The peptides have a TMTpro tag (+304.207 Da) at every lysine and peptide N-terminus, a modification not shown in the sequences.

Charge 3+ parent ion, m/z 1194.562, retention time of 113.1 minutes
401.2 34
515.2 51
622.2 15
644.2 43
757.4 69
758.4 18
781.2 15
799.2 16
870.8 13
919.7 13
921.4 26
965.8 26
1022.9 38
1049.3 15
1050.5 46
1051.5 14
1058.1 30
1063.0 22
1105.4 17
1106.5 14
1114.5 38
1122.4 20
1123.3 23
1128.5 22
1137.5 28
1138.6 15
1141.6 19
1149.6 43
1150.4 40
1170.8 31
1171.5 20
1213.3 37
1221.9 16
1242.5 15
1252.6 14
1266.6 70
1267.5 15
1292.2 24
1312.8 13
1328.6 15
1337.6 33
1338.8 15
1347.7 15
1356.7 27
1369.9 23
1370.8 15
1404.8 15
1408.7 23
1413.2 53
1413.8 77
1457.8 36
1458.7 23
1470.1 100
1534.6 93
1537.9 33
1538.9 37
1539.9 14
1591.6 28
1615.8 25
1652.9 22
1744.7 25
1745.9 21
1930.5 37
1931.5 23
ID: M(+15.99)AVDALEYDESAEDANPAGALEEILENPER (secure, 99%)
Modified residues: oxidation on M1 | Theoretical neutral mass: 3580.6688 Da | Intensity explained: 60% | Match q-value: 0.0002 | Observed mass: 3580.664 Da | Order taken from the database: M1-V3, D4-L6, Y8-D9, S11-A12, D14-A15, P17-A18, P28-R30
Assignments: y3 401.2, y4 515.2, b3 622.2, y5 644.2, y6 757.4, y6+i 758.4, y17^2 919.7, b6 921.4, b15^2 965.8, b16^2 1022.9, b7 1050.5, b7+i 1051.5, y9 1128.5, b20^2 1170.8, y23^2 1266.6, b22^2 1292.2, y11 1312.8, b9 1328.6, b23-H2O^2 1347.7, b23^2 1356.7, y12 1369.9, y12+i 1370.8, b24^2 1413.2, b10 1457.8, b10+i 1458.7, b25^2 1470.1, b26^2 1534.6, y14 1537.9, y14+i 1538.9, b27^2 1591.6, b12 1615.8, b13 1744.7, b13+i 1745.9

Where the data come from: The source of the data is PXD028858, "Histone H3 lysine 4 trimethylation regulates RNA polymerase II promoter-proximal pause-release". The sample comes from Mus musculus. Sample details: strain: E14 embryonic stem cells, DPY30-mAID; material: cells; extract: immunoprecipitate; mixed conditions: vehicle (DMSO) 0 h and auxin 8 h; anti-RNA polymerase II and IgG control pull-downs. Proteins were cut into peptides with trypsin. Acquisition details: instrument Orbitrap Fusion Lumos, fragmentation CID. Expect fragment mass errors of up to 0.5 m/z.